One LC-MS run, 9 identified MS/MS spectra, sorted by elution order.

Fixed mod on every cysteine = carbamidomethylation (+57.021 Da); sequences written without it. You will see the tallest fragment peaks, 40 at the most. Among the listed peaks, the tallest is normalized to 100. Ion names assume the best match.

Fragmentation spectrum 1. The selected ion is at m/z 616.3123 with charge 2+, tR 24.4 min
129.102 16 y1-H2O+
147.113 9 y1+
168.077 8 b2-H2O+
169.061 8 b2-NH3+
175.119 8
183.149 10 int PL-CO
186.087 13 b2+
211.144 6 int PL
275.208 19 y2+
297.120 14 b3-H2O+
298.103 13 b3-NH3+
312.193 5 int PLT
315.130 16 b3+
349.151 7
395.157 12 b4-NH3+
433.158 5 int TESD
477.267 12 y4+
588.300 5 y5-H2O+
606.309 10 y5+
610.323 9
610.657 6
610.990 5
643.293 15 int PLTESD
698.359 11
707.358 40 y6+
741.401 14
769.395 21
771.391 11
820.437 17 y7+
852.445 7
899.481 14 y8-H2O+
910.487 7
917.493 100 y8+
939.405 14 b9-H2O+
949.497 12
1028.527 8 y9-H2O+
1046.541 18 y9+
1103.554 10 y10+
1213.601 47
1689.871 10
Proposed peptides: {"QGEPLTESDKK": 0.99}
Elemental formula: C51H86N14O21 | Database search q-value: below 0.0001 | Order taken from the database: S8-D9

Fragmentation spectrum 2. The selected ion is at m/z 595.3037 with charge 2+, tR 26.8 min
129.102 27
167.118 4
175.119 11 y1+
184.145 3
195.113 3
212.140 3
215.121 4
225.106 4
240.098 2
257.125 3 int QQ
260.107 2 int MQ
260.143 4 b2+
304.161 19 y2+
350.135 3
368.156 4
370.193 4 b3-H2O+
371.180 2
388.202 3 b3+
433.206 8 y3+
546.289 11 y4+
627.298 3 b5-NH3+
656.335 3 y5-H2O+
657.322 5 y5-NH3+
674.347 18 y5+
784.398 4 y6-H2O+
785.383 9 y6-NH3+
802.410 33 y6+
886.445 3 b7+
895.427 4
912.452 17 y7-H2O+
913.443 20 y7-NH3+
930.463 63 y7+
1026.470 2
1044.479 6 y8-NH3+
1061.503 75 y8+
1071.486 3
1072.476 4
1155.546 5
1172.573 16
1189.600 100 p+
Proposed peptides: {"KMQQQLEER": 0.99}
Elemental formula: C48H84N16O17S | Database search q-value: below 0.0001 | Order taken from the database: none

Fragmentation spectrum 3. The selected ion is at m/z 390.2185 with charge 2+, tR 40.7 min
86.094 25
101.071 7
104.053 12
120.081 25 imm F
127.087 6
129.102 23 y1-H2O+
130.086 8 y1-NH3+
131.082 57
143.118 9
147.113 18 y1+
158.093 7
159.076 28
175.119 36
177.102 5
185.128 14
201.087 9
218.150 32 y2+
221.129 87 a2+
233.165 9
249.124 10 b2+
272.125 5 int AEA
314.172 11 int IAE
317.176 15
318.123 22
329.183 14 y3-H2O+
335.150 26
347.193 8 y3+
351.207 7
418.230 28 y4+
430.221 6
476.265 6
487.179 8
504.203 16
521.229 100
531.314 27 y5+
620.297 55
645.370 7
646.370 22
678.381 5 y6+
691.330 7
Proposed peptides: {"TFIAEAK": 0.99}
Elemental formula: C36H58N8O11 | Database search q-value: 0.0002 | Order taken from the database: none

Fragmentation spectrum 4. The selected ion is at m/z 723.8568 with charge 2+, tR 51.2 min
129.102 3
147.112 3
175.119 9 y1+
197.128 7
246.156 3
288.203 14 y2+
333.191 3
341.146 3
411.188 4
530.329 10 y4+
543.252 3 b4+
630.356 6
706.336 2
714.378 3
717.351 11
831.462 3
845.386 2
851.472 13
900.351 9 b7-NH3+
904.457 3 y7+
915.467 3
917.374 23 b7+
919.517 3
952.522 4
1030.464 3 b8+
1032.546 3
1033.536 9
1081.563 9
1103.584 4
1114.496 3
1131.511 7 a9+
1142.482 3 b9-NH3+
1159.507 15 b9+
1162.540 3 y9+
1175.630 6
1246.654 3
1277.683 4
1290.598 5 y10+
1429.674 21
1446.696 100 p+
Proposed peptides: {"RQEEMQDLEIR": 0.99}
Elemental formula: C58H99N19O22S | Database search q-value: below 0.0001 | Order taken from the database: M5-D7

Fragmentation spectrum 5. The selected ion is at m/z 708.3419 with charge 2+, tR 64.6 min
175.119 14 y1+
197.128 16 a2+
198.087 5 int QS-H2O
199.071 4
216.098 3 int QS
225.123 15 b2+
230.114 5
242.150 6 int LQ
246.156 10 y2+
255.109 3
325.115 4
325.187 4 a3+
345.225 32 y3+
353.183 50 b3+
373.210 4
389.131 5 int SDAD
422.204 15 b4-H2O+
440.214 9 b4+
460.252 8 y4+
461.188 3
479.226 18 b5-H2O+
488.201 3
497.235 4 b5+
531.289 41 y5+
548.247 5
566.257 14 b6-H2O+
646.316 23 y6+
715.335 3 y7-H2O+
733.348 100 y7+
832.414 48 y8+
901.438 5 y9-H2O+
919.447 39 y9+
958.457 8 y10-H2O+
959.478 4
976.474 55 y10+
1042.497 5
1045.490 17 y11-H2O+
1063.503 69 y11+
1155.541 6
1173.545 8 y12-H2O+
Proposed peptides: {"[-17.0265]-QLQSGSVSDADVAR": 0.99}
Elemental formula: C57H94N18O24 | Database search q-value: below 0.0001 | Order taken from the database: Q1-L2

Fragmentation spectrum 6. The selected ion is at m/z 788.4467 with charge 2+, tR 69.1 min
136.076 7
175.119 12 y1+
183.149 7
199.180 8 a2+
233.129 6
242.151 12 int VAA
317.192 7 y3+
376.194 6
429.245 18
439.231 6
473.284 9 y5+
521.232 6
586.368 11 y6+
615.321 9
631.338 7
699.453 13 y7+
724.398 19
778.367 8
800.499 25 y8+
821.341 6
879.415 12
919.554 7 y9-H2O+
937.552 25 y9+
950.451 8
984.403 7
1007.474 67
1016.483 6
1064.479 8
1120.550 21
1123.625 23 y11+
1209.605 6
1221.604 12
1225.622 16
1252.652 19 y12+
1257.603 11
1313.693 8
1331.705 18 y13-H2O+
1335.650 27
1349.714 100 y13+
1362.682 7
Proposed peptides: {"LLPEGEHTILGVAAR": 0.99}
Elemental formula: C70H118N20O21 | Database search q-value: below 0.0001 | Order taken from the database: G5-E6, G11-V12

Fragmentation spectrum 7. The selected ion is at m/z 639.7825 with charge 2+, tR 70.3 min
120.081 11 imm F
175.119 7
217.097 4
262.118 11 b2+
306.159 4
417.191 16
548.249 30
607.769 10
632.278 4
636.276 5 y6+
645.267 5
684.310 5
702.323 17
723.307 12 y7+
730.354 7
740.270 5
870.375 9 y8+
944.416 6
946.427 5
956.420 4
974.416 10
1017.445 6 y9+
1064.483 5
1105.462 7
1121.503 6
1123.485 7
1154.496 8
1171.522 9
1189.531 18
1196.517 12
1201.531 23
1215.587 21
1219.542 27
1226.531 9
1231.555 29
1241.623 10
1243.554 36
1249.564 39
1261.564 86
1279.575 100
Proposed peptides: {"FNFFSGCSNAK": 0.90}
Elemental formula: C57H79N15O17S | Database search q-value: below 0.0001 | Order taken from the database: F1-N2, G6-K11

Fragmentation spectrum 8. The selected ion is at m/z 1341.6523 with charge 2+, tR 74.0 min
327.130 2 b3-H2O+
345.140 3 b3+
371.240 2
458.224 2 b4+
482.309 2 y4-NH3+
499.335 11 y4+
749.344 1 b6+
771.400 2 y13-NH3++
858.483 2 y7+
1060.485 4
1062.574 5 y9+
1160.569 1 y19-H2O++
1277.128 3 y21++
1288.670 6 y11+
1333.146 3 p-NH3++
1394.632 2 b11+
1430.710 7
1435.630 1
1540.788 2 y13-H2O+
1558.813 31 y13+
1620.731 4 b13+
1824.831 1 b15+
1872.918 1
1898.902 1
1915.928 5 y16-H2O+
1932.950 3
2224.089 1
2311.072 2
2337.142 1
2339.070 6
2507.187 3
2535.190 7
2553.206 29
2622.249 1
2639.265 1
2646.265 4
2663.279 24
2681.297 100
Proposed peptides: {"ESQLYQPYDNRPEGFPFDRPVK": 0.90}
Elemental formula: C122H176N32O37 | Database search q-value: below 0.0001 | Order taken from the database: S2-Q3, Y5-Q6, P7-D9, N10-R11, P12-E13, G14-F15, P16-D18, R19-K22

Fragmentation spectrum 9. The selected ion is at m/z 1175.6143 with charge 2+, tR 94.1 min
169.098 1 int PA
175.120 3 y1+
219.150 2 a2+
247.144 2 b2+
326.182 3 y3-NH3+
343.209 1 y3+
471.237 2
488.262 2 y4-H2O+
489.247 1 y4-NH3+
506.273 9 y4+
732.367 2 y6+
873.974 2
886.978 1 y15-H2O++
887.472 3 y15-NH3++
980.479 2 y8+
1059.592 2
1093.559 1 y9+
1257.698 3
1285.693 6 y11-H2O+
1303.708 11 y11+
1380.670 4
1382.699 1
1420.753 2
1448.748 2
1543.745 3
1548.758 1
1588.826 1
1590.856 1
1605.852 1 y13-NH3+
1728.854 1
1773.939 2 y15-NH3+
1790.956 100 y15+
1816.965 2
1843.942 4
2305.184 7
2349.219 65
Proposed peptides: {"FVTPDPAYRPLITFPEYPAR": 0.90}
Elemental formula: C113H164N26O29 | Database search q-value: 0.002 | Order taken from the database: F1-V2, T3-D5, P6-R9, P10-L11, T13-F14, P15-E16, P18-A19

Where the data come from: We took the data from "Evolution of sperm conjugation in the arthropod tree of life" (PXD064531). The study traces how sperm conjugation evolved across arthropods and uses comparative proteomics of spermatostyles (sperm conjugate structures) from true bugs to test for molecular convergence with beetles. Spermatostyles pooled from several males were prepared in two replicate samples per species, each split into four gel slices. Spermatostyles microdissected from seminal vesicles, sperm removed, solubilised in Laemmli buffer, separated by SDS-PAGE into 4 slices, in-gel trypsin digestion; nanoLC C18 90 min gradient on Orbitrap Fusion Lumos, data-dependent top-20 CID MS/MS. Recorded for this sample: organism: Cuerna striata; material: spermatostyles (pooled from several males); extract: SDS-PAGE gel slice, in-gel tryptic digest; fraction: gel slice 3. The peptides come from proteins digested with trypsin. The data come from Orbitrap Fusion Lumos.